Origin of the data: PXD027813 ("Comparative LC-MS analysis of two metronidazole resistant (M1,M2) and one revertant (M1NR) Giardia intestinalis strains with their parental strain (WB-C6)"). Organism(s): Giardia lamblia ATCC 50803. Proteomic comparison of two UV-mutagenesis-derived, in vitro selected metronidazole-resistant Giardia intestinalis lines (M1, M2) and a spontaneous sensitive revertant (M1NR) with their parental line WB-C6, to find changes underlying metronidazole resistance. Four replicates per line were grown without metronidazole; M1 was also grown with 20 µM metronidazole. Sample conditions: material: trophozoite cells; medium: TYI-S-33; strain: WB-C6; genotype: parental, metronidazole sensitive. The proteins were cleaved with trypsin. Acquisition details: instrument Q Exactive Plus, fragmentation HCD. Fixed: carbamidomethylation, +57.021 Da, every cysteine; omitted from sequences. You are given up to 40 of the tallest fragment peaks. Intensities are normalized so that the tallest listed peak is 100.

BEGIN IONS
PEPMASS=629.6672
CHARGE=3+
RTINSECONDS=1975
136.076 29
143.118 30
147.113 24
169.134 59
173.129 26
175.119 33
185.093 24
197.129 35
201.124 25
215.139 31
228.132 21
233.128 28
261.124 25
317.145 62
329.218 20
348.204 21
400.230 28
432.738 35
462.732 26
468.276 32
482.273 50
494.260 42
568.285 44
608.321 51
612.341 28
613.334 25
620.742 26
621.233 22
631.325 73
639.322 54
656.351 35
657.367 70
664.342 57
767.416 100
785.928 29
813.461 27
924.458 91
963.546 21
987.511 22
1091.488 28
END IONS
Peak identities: Y immonium = 136.08; int. PV-CO = 169.13; int. PS = 185.09; int. PV = 197.13; int. PY-CO = 233.13; int. PY = 261.12; y3 = 317.15; int. PIH = 348.20; b8++ = 432.74; y8++ = 462.73; b9++ = 482.27; b5 = 568.29; int. PYPIH = 608.32; b6 = 639.32; y6 = 664.34; b7 = 767.42; b14++ = 785.93; y8 = 924.46; b9 = 963.55
Candidate: ARNPEAKPVPYPIHPSN
Reliability: fairly high
Other candidates: -
Modified residues: none | Molecular formula: C85H131N25O24 | Calculated mass: 1885.9799 Da | Precursor error: -0.1 ppm | Explained intensity: 56% | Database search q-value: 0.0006 | Residues the ladder does not order: A1-E5, P10-Y11, P12-H14, P15-N17